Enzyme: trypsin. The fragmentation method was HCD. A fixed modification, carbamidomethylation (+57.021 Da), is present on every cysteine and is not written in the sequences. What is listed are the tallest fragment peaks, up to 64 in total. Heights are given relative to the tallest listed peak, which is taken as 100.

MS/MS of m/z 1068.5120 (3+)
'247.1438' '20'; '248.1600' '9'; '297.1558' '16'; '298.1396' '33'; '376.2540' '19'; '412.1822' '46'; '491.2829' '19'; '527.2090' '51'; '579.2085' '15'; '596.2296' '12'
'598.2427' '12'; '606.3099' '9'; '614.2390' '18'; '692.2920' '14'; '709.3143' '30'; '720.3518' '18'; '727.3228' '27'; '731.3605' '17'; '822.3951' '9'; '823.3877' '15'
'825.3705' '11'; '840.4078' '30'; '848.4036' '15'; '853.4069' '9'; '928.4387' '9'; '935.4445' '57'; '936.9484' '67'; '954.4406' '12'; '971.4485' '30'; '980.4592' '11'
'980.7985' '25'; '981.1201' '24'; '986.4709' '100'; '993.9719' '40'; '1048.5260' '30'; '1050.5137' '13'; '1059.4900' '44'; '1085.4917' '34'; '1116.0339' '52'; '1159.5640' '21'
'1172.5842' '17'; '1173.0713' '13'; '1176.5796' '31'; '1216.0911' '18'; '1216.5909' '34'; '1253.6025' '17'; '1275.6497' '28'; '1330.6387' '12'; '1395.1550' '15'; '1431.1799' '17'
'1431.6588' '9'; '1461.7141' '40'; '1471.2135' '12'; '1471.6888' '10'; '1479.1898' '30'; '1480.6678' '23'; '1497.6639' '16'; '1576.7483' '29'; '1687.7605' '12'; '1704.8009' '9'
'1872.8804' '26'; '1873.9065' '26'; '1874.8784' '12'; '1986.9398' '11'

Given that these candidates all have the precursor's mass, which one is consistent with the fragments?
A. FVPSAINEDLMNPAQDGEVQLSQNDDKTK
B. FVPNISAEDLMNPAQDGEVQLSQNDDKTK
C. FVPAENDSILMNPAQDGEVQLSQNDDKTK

Select C (FVPAENDSILMNPAQDGEVQLSQNDDKTK).

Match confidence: 0.99
Annotation: {"248.1600": "y2 +TK", "376.2540": "y3 +K", "491.2829": "y4 +D", "606.3099": "y5 +D", "720.3518": "y6 +N", "848.4036": "y7 +Q", "935.4445": "y8 +S", "1048.5260": "y9 +L", "1176.5796": "y10 +Q", "1275.6497": "y11 +V", "1461.7141": "y13 +GE", "731.3605": "y13(2+)", "1576.7483": "y14 +D", "1704.8009": "y15 +Q", "1872.8804": "y17 +PA", "936.9484": "y17(2+)", "1986.9398": "y18 +N", "993.9719": "y18(2+)", "1059.4900": "y19(2+) +M", "1116.0339": "y20(2+) +L", "1172.5842": "y21(2+) +I", "1216.0911": "y22(2+) +S", "1330.6387": "y24(2+) +ND", "1395.1550": "y25(2+) +E", "1479.1898": "y27(2+) +PA", "247.1438": "b2 +FV", "1159.5640": "y10-NH3", "1687.7605": "y15-NH3", "928.4387": "y17-NH3(2+)", "297.1558": "internal-PAQ", "298.1396": "internal-PAE", "412.1822": "internal-PAEN", "527.2090": "internal-PAEND", "598.2427": "internal-PAQDGE", "614.2390": "internal-PAENDS", "1216.5909": "y22(2+) isotope"}